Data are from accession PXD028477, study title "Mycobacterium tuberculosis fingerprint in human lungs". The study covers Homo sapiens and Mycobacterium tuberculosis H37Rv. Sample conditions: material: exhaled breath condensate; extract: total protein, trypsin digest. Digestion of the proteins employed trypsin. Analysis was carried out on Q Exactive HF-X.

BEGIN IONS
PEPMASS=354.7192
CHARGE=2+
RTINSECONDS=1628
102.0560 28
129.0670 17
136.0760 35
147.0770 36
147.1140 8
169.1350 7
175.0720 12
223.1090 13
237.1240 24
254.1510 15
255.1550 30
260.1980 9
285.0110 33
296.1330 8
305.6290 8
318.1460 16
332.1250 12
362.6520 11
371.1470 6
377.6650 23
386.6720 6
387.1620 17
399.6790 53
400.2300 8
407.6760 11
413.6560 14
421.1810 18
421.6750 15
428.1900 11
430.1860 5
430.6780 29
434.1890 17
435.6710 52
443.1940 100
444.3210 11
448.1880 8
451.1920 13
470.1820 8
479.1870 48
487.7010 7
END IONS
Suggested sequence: no peptide assigned
Precursor neutral mass: 707.424 Da